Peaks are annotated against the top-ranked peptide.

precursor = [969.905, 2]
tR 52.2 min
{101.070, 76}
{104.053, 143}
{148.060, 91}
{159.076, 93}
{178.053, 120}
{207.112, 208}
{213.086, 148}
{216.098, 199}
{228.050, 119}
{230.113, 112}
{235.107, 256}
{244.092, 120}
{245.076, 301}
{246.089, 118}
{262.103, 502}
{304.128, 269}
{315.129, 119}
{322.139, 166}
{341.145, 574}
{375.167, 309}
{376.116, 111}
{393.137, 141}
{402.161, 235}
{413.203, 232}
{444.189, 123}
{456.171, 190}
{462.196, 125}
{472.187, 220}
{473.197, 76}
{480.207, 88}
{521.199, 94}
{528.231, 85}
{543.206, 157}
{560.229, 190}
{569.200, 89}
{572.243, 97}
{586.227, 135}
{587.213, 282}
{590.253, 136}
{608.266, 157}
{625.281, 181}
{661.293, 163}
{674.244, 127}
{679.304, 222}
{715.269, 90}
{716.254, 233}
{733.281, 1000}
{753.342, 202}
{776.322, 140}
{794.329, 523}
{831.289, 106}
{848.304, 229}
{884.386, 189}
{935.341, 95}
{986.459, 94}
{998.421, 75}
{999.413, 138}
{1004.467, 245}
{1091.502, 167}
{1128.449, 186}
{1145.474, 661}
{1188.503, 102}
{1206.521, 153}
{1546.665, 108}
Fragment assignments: imm(Q) 101.070 | imm(M) 104.053 | y1 148.060 | internal SA 159.076 | a2 207.112 | internal DP 213.086 | internal SQ 216.098 | b2 235.107 | y2-H2O 244.092 | y2-NH3 245.076 | internal MN 246.089 | y2 262.103 | b3-H2O 304.128 | internal QAD 315.129 | b3 322.139 | internal PDQ 341.145 | b4-H2O 375.167 | y3-NH3 376.116 | internal SQAD 402.161 | internal DPLS 413.203 | internal DPDQ 456.171 | b5-H2O 462.196 | internal PDQM 472.187 | b5 480.207 | y4 521.199 | internal PDQMN 586.227 | b6-H2O 590.253 | b6 608.266 | internal PLSDPD 625.281 | b7-H2O 661.293 | b7 679.304 | y6-H2O 715.269 | y6-NH3 716.254 | y6 733.281 | b8-H2O 776.322 | b8 794.329 | y7-NH3 831.289 | y7 848.304 | y8 935.341 | b10-H2O 986.459 | b10 1004.467 | b11 1091.502 | y10-NH3 1128.449 | y10 1145.474 | b12-H2O 1188.503 | b12 1206.521 | b15 1546.665
Leading candidate: SFSASQADPLSDPDQMNE - 99%
Elemental formula: C79H119N21O34S; Bond coverage: 13 of 17; Protein match: Pro-glucagon (GCG, P01275); Organism: Homo sapiens; Order taken from the database: S1-F2, A4-S5, P9-L10, P13-D14

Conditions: Organisms in this study: Homo sapiens and Mus musculus. Protease digestion: not performed. Data acquired on Q Exactive.